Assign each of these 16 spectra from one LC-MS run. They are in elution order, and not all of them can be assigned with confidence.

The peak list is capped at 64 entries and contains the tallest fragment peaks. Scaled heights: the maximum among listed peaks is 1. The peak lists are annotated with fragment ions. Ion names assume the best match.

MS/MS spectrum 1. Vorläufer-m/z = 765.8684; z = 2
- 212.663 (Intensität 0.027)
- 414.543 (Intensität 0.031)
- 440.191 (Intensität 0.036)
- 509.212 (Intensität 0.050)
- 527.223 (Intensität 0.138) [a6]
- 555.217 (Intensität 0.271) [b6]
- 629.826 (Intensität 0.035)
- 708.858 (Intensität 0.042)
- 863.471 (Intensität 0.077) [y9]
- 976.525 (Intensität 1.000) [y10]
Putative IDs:
  DGTSGHP[+15.9949]GPIGPP[+15.9949]GPR, unlikely

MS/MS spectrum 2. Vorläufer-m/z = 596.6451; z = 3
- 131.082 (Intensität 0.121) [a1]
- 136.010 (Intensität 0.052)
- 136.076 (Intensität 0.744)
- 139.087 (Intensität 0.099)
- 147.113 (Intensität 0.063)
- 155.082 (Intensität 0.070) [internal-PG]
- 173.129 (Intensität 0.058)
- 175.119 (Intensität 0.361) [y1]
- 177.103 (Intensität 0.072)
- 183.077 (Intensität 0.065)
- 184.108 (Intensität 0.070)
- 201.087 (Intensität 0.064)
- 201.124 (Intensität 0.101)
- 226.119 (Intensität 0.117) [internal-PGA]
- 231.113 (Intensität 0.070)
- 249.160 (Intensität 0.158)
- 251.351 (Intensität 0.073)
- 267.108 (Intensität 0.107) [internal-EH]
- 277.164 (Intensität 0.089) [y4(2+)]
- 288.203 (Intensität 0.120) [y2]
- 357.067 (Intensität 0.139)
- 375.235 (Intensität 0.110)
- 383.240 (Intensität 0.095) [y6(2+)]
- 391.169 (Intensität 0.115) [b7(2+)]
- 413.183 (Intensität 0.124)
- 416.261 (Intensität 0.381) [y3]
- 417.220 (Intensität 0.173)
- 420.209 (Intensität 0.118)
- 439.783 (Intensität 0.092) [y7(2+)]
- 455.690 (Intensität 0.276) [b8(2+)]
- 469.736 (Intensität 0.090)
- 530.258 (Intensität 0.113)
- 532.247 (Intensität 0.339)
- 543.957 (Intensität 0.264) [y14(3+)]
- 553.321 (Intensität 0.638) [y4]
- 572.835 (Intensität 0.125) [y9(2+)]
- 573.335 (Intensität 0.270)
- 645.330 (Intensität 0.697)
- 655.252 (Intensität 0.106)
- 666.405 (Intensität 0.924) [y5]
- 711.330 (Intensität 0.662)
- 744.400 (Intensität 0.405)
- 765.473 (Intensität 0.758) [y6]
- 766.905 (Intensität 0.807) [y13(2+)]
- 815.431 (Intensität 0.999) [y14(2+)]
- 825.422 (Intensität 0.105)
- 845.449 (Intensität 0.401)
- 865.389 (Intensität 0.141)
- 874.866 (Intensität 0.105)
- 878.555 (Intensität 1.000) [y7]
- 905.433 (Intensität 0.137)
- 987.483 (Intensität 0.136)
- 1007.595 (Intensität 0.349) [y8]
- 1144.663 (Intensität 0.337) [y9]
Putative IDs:
  [+57.0215]-TPGAMEHELVLHQLR, likely

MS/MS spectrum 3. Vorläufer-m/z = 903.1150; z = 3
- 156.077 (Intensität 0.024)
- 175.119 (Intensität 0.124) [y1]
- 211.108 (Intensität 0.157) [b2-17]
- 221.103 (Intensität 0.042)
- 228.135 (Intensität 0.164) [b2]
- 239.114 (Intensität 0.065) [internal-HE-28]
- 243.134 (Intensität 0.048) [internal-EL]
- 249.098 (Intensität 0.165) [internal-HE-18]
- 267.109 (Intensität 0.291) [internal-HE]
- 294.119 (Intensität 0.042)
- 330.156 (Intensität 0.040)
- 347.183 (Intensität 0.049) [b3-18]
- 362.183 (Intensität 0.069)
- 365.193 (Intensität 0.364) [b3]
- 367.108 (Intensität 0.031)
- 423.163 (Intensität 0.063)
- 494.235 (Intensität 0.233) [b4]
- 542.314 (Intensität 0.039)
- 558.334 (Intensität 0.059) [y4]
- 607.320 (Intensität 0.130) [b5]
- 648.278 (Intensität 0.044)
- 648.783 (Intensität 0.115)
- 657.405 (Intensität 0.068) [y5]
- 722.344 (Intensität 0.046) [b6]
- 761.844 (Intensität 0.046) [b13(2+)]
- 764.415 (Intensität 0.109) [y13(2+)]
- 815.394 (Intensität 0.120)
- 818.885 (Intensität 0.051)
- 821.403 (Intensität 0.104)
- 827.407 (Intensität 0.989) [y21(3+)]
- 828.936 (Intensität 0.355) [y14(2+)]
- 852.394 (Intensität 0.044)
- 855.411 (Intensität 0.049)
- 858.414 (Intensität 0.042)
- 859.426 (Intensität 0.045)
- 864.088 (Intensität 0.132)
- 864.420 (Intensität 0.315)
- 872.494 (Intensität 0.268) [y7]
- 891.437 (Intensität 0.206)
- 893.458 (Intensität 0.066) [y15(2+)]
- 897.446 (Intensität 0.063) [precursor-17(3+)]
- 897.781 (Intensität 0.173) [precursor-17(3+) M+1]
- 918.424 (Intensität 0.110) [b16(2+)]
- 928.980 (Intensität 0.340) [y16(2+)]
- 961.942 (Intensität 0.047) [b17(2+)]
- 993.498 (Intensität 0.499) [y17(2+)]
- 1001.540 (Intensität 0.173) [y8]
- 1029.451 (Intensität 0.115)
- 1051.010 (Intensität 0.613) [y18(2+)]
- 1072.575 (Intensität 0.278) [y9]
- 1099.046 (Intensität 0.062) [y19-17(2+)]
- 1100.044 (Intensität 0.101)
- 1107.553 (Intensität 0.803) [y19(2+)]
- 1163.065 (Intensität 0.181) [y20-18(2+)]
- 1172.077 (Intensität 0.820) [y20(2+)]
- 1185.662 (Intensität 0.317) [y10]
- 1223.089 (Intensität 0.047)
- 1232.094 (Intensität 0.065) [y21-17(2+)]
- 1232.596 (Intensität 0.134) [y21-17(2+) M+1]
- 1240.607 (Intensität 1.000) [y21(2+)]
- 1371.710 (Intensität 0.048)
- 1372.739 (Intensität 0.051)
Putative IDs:
  VQHELDEAEERADIAESQVNK[+27.9949]LR, probable
PTMs: formylation on K21; Share of listed intensity explained: 83%; Bonds covered: 17 of 22

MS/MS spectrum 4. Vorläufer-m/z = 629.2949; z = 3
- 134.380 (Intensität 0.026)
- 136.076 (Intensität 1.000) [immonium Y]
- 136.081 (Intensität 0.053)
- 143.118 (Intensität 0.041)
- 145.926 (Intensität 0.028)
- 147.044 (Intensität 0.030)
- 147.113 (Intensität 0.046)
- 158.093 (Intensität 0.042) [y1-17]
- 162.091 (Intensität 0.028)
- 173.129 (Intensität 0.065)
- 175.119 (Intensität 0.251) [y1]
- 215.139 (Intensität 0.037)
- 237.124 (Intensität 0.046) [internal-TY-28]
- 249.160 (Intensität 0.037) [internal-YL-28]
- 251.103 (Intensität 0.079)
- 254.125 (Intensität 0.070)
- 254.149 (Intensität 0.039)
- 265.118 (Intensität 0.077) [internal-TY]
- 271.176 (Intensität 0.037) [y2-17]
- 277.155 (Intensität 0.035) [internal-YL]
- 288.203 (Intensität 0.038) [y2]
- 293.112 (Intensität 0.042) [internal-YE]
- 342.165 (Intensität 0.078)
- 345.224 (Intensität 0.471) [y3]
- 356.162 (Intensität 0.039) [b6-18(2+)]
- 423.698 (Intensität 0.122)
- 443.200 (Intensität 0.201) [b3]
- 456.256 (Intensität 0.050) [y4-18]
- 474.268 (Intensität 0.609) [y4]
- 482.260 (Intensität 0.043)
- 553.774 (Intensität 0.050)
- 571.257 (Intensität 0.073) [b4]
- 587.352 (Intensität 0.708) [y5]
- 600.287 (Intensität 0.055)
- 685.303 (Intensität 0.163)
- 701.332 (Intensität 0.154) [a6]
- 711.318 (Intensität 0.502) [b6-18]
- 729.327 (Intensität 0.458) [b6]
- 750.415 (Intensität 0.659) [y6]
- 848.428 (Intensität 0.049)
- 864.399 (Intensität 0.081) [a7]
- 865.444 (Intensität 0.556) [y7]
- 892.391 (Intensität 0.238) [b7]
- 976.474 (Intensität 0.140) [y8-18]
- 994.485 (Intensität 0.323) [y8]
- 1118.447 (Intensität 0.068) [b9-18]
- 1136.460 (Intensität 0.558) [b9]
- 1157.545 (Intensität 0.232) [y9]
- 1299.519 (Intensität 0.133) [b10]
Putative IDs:
  [+57.0215]-NRDQGTYEDYLEGLR, likely
  NRD[+57.0215]QGTYEDYLEGLR, unlikely

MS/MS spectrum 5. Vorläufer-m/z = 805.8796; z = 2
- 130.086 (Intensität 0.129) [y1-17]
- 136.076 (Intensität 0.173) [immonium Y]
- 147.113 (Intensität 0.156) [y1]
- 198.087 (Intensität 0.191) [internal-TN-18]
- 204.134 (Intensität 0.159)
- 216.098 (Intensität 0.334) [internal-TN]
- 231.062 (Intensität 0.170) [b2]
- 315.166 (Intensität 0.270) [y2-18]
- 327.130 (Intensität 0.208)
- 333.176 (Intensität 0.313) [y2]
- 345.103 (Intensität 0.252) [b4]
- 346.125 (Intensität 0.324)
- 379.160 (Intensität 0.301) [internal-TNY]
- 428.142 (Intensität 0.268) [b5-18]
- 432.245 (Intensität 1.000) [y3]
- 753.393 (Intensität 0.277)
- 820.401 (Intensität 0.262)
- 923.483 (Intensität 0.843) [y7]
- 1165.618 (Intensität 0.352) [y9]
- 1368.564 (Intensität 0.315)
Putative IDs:
  DDGGTEITNYIVE[+57.0215]K, likely
  DDGGTEITNYIVEK[+57.0215], unlikely

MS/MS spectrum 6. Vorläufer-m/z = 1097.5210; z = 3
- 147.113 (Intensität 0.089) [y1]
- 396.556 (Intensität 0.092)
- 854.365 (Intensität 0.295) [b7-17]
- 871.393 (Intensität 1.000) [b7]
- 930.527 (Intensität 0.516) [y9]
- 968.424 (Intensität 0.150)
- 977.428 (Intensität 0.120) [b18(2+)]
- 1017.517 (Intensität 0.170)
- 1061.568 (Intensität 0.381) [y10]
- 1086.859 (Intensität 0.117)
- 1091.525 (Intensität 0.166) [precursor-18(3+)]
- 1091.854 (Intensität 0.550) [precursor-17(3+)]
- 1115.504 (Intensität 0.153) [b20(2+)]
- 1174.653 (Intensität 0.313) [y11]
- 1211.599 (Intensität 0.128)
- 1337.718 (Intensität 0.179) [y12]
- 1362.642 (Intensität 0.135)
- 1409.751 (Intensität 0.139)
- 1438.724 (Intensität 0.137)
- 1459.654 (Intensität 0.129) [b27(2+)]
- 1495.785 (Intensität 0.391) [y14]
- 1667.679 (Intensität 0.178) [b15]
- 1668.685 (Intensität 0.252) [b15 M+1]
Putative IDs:
  QREEQAEPD[-18.0106]GTEEADKSAYLMGLNSADLLK, unlikely
  QREEQAEPDGTEEAD[-18.0106]KSAYLMGLNSADLLK, unlikely

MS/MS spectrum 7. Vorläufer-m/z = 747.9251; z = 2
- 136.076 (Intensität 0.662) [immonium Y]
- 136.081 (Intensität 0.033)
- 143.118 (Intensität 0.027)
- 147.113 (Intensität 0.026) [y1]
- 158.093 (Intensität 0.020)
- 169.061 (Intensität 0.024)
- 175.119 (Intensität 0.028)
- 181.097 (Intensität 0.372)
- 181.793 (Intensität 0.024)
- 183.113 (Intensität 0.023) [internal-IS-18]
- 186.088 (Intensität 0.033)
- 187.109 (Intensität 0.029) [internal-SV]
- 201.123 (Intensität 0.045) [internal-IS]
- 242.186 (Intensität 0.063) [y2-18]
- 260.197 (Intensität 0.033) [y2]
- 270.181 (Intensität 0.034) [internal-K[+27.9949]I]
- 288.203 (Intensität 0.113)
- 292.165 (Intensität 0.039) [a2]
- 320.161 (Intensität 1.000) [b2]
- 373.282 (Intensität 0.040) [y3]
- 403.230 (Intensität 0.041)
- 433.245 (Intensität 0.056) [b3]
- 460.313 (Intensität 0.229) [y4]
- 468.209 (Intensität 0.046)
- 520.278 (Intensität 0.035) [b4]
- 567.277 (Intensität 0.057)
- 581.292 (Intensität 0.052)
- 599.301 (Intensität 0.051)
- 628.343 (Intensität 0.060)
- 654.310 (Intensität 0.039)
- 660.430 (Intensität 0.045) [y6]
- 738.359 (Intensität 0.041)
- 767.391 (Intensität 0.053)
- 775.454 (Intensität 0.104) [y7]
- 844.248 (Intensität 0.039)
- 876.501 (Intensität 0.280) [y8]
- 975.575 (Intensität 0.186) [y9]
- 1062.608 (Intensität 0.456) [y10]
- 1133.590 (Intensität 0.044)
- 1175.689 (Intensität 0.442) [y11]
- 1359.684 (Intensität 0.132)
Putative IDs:
  YK[+27.9949]ISVTDTVSILK, probable
PTMs: formylation on K2; Share of listed intensity explained: 74%; Bonds covered: 10 of 12; Protein's organism: Mus musculus

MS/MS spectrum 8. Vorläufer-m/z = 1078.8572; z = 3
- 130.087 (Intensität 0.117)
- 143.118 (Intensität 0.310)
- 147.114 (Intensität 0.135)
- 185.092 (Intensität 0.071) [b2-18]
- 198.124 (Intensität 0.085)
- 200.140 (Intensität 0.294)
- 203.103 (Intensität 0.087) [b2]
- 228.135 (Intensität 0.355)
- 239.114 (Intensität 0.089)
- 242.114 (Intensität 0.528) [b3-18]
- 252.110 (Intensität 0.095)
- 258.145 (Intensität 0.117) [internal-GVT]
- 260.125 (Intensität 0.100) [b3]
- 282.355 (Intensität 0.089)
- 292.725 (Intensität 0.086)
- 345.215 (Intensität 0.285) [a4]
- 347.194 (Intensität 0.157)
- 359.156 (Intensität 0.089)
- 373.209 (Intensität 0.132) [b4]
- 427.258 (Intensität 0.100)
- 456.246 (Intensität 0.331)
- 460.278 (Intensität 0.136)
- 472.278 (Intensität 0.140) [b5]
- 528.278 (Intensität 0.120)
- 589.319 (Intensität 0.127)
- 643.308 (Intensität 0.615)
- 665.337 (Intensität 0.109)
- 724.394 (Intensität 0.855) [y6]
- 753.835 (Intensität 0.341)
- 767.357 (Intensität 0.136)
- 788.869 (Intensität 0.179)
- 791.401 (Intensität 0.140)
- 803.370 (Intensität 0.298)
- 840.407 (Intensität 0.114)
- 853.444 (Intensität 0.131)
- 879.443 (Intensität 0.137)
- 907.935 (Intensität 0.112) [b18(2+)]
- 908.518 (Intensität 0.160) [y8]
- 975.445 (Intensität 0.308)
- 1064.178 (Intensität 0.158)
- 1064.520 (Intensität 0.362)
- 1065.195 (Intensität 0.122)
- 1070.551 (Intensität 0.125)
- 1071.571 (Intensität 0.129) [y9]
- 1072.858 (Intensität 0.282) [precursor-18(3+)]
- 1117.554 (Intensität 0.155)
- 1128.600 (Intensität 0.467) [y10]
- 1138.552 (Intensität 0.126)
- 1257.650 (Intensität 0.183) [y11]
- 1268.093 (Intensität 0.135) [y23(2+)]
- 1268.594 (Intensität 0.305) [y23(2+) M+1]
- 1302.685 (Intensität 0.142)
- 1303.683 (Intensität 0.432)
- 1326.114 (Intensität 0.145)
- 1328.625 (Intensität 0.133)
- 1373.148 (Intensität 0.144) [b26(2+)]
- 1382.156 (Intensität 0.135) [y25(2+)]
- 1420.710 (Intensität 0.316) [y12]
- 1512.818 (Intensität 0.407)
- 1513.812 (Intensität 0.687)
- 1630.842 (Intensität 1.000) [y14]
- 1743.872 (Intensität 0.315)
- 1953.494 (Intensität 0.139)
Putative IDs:
  TTGIVLDSGDGVTHNVPIYEGYALPHAIMR + a calcium ion in place of two protons (+37.947 Da) (site open), possible

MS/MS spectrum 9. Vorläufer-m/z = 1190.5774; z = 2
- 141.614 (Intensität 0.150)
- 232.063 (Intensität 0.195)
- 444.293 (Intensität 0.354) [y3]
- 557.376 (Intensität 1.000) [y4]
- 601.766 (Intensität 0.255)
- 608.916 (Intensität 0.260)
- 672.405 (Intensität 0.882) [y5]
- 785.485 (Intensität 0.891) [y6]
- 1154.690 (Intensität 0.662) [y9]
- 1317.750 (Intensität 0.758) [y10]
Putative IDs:
  AETEC[+57.0215]QNTEYQQLLDIK[+27.9949]IR, possible

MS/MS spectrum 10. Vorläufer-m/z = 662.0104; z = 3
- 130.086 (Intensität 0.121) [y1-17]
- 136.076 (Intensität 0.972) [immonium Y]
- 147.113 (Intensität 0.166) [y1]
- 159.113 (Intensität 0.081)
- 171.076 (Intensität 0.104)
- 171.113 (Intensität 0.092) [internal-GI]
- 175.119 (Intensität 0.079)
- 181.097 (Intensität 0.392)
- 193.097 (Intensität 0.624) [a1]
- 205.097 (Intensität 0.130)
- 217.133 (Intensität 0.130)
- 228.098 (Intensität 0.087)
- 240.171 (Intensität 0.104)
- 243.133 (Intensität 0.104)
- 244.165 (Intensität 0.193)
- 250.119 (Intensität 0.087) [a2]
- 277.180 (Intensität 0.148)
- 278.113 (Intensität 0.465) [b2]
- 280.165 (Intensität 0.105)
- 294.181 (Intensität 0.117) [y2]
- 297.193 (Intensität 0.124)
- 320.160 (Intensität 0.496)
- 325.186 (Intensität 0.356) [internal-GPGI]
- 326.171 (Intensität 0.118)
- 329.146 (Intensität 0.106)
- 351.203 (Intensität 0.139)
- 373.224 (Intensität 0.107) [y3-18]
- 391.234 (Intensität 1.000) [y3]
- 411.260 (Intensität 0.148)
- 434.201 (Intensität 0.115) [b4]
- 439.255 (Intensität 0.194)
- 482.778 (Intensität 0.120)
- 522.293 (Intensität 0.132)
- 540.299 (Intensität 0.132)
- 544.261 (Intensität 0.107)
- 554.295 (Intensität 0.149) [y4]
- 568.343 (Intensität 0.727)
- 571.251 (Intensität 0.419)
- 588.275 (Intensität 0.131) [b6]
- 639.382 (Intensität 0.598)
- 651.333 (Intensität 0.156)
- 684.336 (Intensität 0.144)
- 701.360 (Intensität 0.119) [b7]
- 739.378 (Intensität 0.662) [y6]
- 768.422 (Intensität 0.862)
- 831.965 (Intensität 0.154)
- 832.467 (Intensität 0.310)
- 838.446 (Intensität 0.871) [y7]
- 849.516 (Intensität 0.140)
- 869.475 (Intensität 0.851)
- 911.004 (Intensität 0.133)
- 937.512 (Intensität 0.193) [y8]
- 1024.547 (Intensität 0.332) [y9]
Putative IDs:
  [+57.0215]-YGVGPGITSASVVANYPFK, likely

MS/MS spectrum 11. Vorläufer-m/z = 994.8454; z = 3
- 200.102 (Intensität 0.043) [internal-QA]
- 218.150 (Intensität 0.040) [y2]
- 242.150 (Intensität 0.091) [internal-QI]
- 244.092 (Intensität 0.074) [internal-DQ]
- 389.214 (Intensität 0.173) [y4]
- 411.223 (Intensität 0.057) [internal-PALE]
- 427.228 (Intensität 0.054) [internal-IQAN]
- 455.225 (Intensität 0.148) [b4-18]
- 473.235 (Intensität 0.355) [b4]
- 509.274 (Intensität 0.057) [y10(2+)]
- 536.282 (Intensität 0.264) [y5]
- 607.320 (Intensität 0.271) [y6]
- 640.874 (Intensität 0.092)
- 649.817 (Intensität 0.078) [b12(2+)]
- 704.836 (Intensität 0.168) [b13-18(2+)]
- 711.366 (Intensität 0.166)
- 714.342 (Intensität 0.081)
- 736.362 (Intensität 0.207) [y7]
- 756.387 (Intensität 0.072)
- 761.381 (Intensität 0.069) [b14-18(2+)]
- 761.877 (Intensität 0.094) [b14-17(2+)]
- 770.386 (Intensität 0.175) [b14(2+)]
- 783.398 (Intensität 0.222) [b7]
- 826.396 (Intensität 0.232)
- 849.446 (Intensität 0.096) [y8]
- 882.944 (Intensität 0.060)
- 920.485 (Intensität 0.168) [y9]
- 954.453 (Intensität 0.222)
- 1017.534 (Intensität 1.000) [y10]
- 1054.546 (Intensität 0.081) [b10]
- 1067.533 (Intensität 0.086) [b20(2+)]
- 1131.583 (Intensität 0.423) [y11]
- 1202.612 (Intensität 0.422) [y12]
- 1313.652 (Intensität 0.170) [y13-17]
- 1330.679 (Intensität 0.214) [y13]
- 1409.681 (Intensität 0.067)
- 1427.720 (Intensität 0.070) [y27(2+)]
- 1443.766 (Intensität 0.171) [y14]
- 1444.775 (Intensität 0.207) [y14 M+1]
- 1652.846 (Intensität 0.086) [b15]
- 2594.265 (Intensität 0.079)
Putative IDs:
  KDQTPGK[+27.9949]GTLEDQIIQANPALEAFGNAK, probable
PTMs: formylation on K7; Share of listed intensity explained: 84%; Bonds covered: 17 of 27; Protein's organism: Mus musculus

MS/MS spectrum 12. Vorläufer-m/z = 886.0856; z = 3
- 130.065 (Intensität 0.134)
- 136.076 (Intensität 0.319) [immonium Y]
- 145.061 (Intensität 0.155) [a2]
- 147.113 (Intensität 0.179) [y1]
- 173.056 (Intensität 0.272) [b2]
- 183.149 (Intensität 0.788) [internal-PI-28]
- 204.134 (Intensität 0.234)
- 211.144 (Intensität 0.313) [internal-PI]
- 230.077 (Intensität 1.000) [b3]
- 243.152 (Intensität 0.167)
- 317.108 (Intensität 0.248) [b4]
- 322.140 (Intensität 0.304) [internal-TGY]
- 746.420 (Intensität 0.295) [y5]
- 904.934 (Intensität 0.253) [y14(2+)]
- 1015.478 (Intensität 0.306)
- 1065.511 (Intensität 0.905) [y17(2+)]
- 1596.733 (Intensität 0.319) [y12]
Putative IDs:
  DGGSPITGYLVEYQEEGDK[+57.0215]DWIK, unlikely
  DGGSPITGYLVEYQEEGDKD[+57.0215]WIK, unlikely

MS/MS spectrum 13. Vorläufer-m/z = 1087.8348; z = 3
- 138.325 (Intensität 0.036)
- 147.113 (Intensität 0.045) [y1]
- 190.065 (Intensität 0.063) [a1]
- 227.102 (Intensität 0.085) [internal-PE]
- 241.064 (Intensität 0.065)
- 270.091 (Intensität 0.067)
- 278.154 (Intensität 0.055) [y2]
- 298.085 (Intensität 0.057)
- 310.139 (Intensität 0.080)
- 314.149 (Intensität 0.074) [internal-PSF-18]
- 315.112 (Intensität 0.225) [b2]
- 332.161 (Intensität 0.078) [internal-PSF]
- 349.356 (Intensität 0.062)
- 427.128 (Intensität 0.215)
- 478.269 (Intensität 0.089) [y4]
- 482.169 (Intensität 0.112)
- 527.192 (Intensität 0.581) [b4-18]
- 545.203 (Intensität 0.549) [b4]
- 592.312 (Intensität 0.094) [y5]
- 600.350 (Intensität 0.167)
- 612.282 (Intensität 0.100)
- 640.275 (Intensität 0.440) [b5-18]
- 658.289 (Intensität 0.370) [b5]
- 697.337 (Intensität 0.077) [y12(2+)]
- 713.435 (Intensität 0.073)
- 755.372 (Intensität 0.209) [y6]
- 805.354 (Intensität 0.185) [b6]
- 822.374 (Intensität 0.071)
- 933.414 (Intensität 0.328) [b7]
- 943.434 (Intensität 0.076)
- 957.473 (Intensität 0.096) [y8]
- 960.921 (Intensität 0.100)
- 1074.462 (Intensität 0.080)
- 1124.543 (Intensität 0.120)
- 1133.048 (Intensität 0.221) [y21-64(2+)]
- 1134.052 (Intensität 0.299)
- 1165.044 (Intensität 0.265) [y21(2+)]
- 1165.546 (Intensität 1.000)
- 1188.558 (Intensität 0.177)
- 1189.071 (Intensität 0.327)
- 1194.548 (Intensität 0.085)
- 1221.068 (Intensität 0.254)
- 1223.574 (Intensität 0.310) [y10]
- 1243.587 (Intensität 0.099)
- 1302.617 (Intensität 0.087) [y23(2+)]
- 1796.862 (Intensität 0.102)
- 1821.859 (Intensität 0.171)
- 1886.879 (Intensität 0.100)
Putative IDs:
  [+57.0215]-C[+57.0215]PETLFQPSFIGM[+15.9949]ESAGIHETTYNSIMK, unlikely
  [+57.0215]-C[+57.0215]PETLFQP[+15.9949]SFIGMESAGIHETTYNSIMK, unlikely

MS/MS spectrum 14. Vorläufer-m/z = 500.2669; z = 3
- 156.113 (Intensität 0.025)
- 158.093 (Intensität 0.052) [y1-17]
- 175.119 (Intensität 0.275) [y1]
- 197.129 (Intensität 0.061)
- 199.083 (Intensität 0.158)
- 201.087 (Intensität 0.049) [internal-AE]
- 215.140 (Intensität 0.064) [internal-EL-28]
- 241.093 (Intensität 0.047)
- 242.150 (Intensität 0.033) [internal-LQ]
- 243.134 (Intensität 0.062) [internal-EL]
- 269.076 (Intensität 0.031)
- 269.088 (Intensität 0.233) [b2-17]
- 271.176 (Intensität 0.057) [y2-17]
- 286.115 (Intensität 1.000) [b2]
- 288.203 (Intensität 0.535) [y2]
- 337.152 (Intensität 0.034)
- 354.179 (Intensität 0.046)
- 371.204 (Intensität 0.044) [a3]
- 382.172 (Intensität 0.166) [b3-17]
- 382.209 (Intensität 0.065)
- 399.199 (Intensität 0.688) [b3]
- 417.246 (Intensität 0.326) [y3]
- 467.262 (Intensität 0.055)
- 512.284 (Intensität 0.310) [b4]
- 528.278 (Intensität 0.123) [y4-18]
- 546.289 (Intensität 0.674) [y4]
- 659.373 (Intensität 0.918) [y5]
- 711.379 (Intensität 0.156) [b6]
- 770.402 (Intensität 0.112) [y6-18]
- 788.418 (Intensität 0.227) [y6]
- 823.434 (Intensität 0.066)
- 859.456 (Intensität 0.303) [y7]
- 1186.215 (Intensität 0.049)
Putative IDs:
  [+57.0215]-NNLLQAELEELR, likely

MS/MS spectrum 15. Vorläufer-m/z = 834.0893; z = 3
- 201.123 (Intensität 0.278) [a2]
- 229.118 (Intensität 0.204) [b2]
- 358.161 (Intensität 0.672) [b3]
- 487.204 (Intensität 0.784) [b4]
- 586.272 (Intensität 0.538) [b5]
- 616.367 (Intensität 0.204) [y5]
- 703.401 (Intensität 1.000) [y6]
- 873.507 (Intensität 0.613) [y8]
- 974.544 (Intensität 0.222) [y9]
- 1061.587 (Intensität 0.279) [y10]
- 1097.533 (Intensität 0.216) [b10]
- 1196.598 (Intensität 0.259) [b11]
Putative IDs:
  [+27.9949]-TVEEVLGHFGVNESTGLSLEQVK, probable
PTMs: formylation on the N-terminus; Share of listed intensity explained: 100%; Bonds covered: 11 of 22; Protein's organism: Mus musculus

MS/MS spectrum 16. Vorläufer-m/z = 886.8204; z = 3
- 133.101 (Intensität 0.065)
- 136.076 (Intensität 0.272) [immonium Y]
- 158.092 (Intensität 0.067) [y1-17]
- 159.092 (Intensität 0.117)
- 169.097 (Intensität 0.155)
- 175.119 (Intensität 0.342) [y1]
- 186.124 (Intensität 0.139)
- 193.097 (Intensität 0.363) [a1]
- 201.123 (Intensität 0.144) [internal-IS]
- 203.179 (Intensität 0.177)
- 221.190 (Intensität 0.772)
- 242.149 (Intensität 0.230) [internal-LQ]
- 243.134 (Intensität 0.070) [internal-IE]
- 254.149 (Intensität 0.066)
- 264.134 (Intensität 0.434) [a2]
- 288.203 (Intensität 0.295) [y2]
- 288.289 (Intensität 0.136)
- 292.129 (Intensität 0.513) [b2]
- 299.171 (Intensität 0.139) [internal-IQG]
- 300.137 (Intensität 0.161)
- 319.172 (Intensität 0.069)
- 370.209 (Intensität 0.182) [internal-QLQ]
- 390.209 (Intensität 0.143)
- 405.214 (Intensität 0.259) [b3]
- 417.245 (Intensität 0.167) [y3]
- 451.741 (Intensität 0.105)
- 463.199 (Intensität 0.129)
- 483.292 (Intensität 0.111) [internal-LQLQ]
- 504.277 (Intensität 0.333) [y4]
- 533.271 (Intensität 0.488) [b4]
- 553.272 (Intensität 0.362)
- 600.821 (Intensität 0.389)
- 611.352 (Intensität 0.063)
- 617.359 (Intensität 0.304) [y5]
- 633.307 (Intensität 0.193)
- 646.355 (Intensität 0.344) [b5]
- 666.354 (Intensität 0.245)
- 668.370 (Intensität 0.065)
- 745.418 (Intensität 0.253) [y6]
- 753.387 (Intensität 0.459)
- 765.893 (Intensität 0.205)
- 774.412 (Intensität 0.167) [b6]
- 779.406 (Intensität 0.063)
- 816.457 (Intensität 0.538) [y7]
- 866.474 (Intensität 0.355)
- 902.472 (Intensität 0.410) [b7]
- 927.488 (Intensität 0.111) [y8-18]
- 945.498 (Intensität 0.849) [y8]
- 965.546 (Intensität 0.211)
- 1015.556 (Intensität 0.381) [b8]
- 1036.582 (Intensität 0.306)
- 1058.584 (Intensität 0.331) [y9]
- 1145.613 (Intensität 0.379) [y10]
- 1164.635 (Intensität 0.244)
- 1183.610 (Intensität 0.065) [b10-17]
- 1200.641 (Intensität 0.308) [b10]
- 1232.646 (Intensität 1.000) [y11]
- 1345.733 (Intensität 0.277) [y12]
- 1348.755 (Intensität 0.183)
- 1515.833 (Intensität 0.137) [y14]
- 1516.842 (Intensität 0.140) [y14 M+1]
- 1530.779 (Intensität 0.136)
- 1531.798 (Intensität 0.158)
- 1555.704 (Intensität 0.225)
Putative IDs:
  [+57.0215]-YALQLQQIQGLISSIEAQLSELR, possible

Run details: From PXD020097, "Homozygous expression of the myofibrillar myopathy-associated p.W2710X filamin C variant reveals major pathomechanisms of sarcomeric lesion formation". Species sampled: Mus musculus. Conditions of this sample: material: soleus muscle fiber sarcoplasm, laser-microdissected; extract: tryptic digest. The peptides result from digestion with trypsin. Which instrument? Q Exactive.